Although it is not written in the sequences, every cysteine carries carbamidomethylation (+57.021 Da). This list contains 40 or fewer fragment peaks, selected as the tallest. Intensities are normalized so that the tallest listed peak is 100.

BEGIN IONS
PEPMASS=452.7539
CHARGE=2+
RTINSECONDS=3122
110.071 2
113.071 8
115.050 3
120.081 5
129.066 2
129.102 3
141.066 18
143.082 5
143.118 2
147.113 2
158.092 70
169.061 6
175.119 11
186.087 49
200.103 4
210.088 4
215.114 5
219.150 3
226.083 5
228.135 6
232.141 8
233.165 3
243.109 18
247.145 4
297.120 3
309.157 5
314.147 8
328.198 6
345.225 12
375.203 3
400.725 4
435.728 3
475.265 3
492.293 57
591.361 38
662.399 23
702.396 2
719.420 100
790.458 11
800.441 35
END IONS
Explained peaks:
120.081	imm. F
129.066	internal AG
158.092	a2
169.061	b2-NH3
175.119	y1
186.087	b2
200.103	internal AGA
215.114	a3
219.150	internal VF-CO
226.083	b3-NH3
228.135	internal GAV
232.141	y2
243.109	b3
247.145	internal VF
297.120	b4-NH3
314.147	b4
328.198	y3-NH3
345.225	y3
375.203	internal GAVF
475.265	y4-NH3
492.293	y4
591.361	y5
662.399	y6
702.396	y7-NH3
719.420	y7
790.458	y8
Proposed peptide: NAGAVFLGR, confident, 99%
Modifications: none; Elemental formula: C40H65N13O11; Calculated monoisotopic mass: 903.4926 Da; Intensity explained: 83%; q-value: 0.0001; Source protein: Histidinol dehydrogenase (hisD, A0A857DL73); Position in protein: 342-350; Protein's organism: Dehalobacter restrictus; Residues the ladder does not order: none

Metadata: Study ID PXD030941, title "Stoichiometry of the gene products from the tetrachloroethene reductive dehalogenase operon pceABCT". Material from Dehalobacter restrictus was analysed. Proteins were proteolysed with trypsin. The fragmentation method was HCD, and the measurements were made on Orbitrap Exploris 480.